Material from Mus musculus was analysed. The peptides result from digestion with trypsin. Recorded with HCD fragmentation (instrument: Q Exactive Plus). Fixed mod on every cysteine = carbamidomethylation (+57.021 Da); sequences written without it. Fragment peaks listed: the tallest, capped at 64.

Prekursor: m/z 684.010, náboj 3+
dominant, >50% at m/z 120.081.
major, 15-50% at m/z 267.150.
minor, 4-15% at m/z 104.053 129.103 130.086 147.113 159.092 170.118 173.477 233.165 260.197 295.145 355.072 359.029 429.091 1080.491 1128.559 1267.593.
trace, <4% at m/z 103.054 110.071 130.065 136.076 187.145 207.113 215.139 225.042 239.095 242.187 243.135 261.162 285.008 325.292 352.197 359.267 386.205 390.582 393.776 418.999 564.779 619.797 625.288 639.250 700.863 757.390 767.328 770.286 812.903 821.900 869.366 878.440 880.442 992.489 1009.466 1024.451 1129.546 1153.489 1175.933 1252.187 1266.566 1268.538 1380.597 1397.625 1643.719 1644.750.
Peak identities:
* 147.113 = y1
* 260.197 = y2
* 359.267 = y3
* 1128.559 = y9
* 564.779 = y9++
* 821.900 = y13++
* 878.440 = y14++
* 295.145 = b2
* 129.103 = y1-H2O
* 130.086 = y1-NH3
* 242.187 = y2-H2O
* 812.903 = y13-H2O++
* 267.150 = a2
* 215.139 = int(LE-CO)
* 233.165 = int(FL-CO)
* 243.135 = int(LE)
* 261.162 = int(FL)
* 352.197 = int(K(hib)H)
* 386.205 = int(NGK(hib))
* 104.053 = imm(M)
* 110.071 = imm(H)
* 120.081 = imm(F)
* 159.092 = imm(W)
Assignment: FFLENGK(hib)HDEAWMVLK
Posterior probability: 40%
Next best: something unlisted 60%